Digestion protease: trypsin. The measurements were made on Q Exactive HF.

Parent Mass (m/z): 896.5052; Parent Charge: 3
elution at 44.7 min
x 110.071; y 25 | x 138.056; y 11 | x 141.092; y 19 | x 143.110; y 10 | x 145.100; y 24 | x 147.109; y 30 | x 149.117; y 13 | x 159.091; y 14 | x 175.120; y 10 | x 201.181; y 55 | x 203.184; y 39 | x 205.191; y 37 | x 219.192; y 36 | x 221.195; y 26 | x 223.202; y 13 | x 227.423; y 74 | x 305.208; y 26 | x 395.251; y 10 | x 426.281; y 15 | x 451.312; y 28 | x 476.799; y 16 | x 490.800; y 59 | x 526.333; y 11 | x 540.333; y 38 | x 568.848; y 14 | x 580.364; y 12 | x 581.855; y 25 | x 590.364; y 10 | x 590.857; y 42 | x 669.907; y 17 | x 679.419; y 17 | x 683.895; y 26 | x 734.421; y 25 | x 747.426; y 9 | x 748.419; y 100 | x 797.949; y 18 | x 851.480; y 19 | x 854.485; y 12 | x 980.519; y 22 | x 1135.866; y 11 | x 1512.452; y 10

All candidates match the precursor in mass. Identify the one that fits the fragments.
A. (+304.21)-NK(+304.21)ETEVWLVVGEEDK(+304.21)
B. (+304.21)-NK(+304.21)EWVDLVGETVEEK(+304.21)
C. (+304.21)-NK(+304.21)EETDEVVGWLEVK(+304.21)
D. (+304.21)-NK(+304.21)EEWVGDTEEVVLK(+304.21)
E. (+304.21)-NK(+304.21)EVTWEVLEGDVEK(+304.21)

Option: E; peptide: (+304.21)-NK(+304.21)EVTWEVLEGDVEK(+304.21).

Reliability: confident
Interpreted peaks: 159.09: immonium W, 305.21: cleaved tag, 426.28: b2^2, 451.31: y1, 490.80: b3^2, 540.33: b4^2, 580.36: y2, 581.86: b5-H2O^2, 590.86: b5^2, 679.42: y3, 683.90: b6^2, 748.42: b7^2, 797.95: b8^2, 851.48: y5, 854.49: b9^2, 980.52: y6